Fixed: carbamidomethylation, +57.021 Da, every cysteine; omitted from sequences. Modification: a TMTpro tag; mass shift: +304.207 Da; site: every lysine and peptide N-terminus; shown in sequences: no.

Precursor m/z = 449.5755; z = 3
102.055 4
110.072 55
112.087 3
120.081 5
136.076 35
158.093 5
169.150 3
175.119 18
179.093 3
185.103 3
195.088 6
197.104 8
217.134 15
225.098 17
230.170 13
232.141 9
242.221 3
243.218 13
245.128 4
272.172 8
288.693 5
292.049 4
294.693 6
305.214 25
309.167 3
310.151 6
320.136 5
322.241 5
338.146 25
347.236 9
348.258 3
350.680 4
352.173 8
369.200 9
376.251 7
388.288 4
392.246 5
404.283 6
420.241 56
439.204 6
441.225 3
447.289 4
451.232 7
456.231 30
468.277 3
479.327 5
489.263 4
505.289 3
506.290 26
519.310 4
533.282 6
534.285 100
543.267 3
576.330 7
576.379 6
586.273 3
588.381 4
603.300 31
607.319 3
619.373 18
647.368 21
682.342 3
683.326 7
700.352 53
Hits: {"DNIPFSHGR": 0.99}
Modifications: only the fixed ones | Chemical formula: C53[13C]7H92N16[15N]2O17 | Matched intensity: 70% | Bonds covered: 8 of 8 | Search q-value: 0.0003 | Residues whose order the peaks leave open: none
Fragment assignments:
- 175.119: y1
- 232.141: y2
- 369.200: y3
- 185.103: y3++
- 456.231: y4
- 603.300: y5
- 700.352: y6
- 350.680: y6++
- 420.241: b1
- 534.285: b2
- 647.368: b3
- 158.093: y1-NH3
- 352.173: y3-NH3
- 439.204: y4-NH3
- 586.273: y5-NH3
- 682.342: y6-H2O
- 683.326: y6-NH3
- 392.246: a1
- 506.290: a2
- 619.373: a3
- 195.088: int HG
- 197.104: int SH-CO
- 217.134: int PF-CO
- 225.098: int SH
- 245.128: int PF
- 110.072: imm(H)
- 112.087: imm(R-NH3)
- 120.081: imm(F)
- 305.214: whole tag

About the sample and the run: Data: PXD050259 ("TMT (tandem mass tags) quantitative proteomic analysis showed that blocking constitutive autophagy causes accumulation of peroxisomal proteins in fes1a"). In terms of species, the sample is from Arabidopsis thaliana. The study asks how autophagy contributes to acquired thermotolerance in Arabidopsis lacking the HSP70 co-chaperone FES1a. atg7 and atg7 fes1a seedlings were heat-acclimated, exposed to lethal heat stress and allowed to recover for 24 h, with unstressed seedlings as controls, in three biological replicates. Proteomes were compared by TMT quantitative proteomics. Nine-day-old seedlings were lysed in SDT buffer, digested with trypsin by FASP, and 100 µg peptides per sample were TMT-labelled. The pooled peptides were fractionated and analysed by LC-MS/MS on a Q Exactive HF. Experimental condition: material: seedlings; medium: MS solid medium. The peptides come from proteins digested with trypsin. Fragmentation: HCD; instrument: Q Exactive HF.